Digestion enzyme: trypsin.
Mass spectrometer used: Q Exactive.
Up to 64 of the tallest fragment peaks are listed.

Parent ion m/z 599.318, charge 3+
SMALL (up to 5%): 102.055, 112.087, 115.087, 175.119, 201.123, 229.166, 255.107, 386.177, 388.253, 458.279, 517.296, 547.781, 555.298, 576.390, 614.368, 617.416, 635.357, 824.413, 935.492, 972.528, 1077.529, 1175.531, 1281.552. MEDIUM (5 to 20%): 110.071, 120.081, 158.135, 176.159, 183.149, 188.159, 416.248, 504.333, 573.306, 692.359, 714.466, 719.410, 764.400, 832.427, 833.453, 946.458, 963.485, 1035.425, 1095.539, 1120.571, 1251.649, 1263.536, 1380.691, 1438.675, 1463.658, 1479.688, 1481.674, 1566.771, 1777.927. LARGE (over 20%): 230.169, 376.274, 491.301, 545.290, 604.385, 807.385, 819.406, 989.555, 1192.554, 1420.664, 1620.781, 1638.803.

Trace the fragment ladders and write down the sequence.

Precursor: m/z 599.318; charge: 3+; neutral mass: 1794.932 Da.

y series, read from the C-terminus, beginning at water plus a proton (19.018):
y1 376.274: +357.256 = K(+229.16)
y2 491.301: +115.027 = D
y3 604.385: +113.084 = L/I
y4 719.410: +115.025 = D
y5 833.453: +114.043 = N
y6 989.555: +156.102 = R
y8 1251.649: +262.094 = a gap (could be D + F, or M + M, in either order)
y9 1380.691: +129.042 = E
Last y -> MH+ (whole peptide): 415.25 = W with the terminal +229.16

Take a proton (1.007) as the start and read the b series from the N-terminus:
b1 416.248: +415.241 = W with the terminal +229.16
b2 545.290: +129.042 = E
b3 692.359: +147.069 = F
b4 807.385: +115.026 = D
b5 963.485: +156.100 = R
b6 1077.529: +114.044 = N
b7 1192.554: +115.025 = D
b9 1420.664: +228.110 = a gap (could be D + L/I, or E + V, or M + P, in either order)
Going from the last b ion to the whole peptide (MH+ minus water): 357.26 = K(+229.16)

Calculated mass 1794.931 Da; matched peptide (+229.16)-WEFDRNDLDK(+229.16). Telling L from I takes more than these masses.

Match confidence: 99%
Peak labels:
mz,ion
376.274,y1
491.301,y2
604.385,y3
719.410,y4
833.453,y5
989.555,y6
1251.649,y8
1380.691,y9
416.248,b1
545.290,b2
692.359,b3
807.385,b4
963.485,b5
1077.529,b6
1192.554,b7
1420.664,b9
972.528,y6-NH3
946.458,b5-NH3
1175.531,b7-NH3
388.253,a1
517.296,a2
935.492,a5
386.177,DRN internal
102.055,E immonium
112.087,R-NH3 immonium
120.081,F immonium
230.169,cleaved tag